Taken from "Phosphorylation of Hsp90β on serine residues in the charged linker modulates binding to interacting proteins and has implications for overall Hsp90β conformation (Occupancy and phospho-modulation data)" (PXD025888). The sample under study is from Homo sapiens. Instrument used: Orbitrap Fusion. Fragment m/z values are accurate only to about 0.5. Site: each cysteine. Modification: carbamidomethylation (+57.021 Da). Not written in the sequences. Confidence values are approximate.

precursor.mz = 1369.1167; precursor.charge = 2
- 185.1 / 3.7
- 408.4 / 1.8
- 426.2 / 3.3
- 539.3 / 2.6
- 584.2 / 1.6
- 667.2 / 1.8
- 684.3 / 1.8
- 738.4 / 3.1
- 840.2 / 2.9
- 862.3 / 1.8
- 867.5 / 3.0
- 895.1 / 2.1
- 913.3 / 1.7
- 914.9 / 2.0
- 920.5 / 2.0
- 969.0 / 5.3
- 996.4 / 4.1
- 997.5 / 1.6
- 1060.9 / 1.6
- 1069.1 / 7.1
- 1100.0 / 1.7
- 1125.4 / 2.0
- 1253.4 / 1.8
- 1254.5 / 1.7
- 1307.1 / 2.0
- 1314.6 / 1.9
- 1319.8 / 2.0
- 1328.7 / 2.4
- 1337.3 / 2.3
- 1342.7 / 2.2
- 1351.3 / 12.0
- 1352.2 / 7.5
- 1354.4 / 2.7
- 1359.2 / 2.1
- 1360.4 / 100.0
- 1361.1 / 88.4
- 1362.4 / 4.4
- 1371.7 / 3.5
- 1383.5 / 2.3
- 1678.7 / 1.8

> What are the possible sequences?
QSQQEAEEEER(+10.01)EEEEEAQIIQR(+10.01) [99%]

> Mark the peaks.
* 185.1 = y1 +R(+10.01)
* 426.2 = y3 +IQ
* 539.3 = y4 +I
* 738.4 = y6 +AQ
* 867.5 = y7 +E
* 996.4 = y8 +E
* 1125.4 = y9 +E
* 1383.5 = y11 +EE
* 840.2 = y13^2+ +ER(+10.01)
* 969.0 = y15^2+ +EE
* 1069.1 = y17^2+ +AE
* 1354.4 = b11
* 584.2 = b5-17
* 913.3 = b8-17
* 1337.3 = b11-17
* 1360.4 = precursor-18^2+
* 1361.1 = precursor-17^2+
* 997.5 = y8 isotope

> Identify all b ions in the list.
b11.

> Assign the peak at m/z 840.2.
The ion y13^2+ accounts for m/z 840.2: the last 13 residues (EREEEEEAQIIQR), charge 2+.

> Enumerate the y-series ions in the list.
y1, y3, y4, y6, y7, y8, y9, y11, y13, y15 and y17.